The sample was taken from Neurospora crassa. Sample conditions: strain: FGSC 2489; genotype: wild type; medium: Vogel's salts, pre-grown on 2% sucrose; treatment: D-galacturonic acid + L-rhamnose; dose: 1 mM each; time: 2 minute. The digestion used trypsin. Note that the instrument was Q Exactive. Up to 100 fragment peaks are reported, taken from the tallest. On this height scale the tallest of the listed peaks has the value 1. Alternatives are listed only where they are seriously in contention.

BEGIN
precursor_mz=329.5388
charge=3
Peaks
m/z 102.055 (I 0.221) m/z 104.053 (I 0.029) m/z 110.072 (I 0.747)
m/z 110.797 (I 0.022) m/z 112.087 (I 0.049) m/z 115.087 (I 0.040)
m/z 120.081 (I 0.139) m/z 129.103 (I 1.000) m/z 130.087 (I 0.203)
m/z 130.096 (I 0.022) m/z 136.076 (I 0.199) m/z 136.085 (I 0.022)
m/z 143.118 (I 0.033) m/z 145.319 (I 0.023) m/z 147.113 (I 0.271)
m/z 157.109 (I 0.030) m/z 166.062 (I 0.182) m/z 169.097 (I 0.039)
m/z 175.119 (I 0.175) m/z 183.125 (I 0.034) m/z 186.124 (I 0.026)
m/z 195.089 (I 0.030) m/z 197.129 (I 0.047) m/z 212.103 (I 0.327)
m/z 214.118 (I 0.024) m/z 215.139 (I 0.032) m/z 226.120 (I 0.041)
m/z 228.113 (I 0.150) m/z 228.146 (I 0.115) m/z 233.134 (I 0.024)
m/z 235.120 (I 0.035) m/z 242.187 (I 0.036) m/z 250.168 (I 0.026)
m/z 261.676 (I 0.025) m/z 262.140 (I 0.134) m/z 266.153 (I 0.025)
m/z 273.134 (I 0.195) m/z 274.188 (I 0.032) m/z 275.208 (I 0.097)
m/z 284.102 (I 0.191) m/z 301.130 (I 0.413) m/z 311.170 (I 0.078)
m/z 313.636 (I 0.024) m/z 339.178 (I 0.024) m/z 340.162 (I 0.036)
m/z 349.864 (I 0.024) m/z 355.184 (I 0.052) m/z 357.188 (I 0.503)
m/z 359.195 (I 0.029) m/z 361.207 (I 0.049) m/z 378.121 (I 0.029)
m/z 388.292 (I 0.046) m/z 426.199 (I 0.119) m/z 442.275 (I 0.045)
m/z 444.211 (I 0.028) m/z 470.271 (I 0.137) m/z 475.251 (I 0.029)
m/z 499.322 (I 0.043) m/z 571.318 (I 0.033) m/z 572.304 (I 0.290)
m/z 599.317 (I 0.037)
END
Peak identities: imm E = 102.06, imm R-NH3 = 112.09, y1-H2O = 129.10, y1-NH3 = 130.09, y1 = 147.11, b2 = 228.15, y4-H2O 2+ = 250.17, y2 = 275.21, b3-H2O = 339.18, b3-NH3 = 340.16, b3 = 357.19, y3 = 388.29, a4 = 442.28, b4 = 470.27, y4-H2O = 499.32, a5 = 571.32, b5 = 599.32
Interpretation: RAELELKK
Est. probability: 99%
Next best: none
Mods: none; Chemical formula: C43H79N13O13; Monoisotopic mass: 985.5920 Da; Explained intensity: 40%; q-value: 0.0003; Observed mass: 985.595 Da